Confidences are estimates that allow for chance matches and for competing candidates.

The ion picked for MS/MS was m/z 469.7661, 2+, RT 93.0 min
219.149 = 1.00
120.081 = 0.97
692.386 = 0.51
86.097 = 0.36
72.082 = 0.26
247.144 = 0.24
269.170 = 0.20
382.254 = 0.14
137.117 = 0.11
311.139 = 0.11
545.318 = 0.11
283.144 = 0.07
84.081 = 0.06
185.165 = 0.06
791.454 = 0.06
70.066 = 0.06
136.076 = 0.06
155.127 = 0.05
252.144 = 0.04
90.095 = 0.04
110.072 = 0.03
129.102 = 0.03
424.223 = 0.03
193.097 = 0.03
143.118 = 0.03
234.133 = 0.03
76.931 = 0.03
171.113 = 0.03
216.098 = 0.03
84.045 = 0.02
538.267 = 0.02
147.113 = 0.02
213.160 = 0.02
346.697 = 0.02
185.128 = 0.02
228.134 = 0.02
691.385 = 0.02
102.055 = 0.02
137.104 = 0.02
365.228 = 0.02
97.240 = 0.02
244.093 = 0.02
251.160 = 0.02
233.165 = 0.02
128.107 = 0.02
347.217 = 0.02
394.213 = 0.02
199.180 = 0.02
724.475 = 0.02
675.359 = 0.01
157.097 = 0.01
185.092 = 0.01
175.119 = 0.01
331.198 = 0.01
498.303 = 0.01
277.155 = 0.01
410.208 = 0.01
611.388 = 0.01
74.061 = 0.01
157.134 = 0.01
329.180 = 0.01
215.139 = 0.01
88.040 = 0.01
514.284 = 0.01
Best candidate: FVFYLNK[+8.0142] - 99%
Calculated monoisotopic mass: 937.5153 Da; Mass error: +2.5 ppm; Share of listed intensity explained: 84%; Bonds covered: 6 of 6; Precursor neutral mass: 937.518 Da; Order not fixed by the main ion series: none
Fragment ions: {"219.15": "a2", "120.08": "immonium F", "692.39": "y5", "86.10": "immonium L/I", "72.08": "immonium V", "247.14": "b2", "269.17": "y2", "382.25": "y3", "137.12": "y1-H2O", "311.14": "internal FY", "545.32": "y4", "283.14": "internal FY-CO", "791.45": "y6", "136.08": "immonium Y", "155.13": "y1", "252.14": "y2-NH3", "424.22": "internal FYL", "538.27": "internal FYLN", "346.70": "y5²⁺", "228.13": "internal LN", "365.23": "y3-NH3", "251.16": "y2-H2O", "394.21": "b3", "675.36": "y5-NH3", "277.16": "internal YL", "410.21": "internal VFY"}

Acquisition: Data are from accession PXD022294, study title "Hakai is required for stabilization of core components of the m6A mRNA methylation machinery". The sample is from Drosophila melanogaster. Experimental condition: strain: S2R+; material: cells; silac mix: Hakai knockdown (heavy) vs lacZ control knockdown (light), forward. Peptides were generated by digestion with trypsin. The measurements used Q Exactive Plus as the mass spectrometer and HCD for fragmentation.